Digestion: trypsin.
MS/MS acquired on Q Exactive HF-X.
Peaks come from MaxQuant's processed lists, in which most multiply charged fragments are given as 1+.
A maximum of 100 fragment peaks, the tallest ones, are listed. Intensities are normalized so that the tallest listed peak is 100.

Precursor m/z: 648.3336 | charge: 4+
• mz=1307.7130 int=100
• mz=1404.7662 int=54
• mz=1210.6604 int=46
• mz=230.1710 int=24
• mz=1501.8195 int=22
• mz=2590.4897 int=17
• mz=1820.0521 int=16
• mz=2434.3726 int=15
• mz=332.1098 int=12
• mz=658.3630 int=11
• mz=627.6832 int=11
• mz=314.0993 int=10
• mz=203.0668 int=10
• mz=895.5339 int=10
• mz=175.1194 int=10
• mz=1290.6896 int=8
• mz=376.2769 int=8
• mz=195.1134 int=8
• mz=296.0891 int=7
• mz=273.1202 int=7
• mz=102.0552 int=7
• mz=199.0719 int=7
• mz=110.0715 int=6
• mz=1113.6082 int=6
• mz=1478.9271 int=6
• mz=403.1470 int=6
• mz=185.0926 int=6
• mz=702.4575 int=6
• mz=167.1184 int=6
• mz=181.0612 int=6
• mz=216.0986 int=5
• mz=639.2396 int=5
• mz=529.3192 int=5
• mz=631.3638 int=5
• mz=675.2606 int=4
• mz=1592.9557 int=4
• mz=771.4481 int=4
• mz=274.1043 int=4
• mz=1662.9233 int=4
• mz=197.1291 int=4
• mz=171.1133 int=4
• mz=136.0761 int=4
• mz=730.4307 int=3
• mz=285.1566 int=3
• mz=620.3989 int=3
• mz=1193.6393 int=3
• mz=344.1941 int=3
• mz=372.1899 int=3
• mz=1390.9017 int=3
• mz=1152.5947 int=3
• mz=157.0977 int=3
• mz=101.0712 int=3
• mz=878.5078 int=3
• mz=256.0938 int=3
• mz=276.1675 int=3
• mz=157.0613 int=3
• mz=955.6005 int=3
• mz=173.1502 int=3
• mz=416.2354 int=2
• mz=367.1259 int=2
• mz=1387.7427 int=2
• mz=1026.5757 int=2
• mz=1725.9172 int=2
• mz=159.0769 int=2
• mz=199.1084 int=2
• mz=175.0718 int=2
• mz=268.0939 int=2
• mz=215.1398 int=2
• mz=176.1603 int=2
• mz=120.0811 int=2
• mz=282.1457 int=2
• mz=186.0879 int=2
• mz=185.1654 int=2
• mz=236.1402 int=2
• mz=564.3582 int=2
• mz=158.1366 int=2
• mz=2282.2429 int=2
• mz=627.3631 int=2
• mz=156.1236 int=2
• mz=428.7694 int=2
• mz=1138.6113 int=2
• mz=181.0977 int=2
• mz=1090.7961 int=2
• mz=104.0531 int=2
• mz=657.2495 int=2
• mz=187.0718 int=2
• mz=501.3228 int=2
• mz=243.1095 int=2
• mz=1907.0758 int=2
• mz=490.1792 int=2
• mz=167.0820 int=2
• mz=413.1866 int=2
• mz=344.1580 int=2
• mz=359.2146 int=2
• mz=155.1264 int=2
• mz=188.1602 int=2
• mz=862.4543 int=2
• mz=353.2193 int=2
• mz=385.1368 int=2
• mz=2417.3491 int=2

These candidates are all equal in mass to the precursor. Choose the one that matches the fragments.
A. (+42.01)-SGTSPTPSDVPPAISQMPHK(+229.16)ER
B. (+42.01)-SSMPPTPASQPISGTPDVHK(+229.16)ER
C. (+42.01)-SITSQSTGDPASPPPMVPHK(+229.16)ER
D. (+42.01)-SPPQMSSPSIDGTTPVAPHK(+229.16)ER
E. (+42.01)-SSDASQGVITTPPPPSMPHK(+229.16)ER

E = (+42.01)-SSDASQGVITTPPPPSMPHK(+229.16)ER. Matched b and y ions by option: 4 for A, 2 for B, 2 for C, 2 for D and 13 for E.

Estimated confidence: 99%
Interpreted peaks: 1307.71: y9; 1404.77: y10; 1210.66: y8; 230.17: tag ion; 1501.82: y11; 332.11: b3; 658.36: y16³⁺; 314.10: b3-H2O; 203.07: SD internal; 895.53: y5; 175.12: y1; 1290.69: y9-NH3; 195.11: PP internal; 273.12: SQG internal; 102.06: a1; 199.07: b2-H2O; 110.07: immonium H; 1113.61: y7; 403.15: b4; 185.09: PS internal; 167.12: PP-CO internal; 216.10: SQ internal; 675.26: b7; 274.10: SDA internal; 197.13: IT-H2O internal; 171.11: TP-CO internal; 285.16: QGV internal; 1193.64: y8-NH3; 372.19: SQGV internal; 157.10: GV internal; 101.07: immonium Q; 878.51: y5-NH3; 256.09: SDA-H2O internal; 1387.74: y10-NH3; 1026.58: y6; 159.08: AS internal; 199.11: TP internal; 175.07: SD-CO internal; 215.14: IT internal; 282.15: PPS internal; 186.09: QG internal; 181.10: TP-H2O internal; 104.05: immonium M; 657.25: b7-H2O; 187.07: DA internal; 490.18: b5; 167.08: PS-H2O internal; 413.19: PPSM internal; 344.16: ASQG internal; 385.14: b4-H2O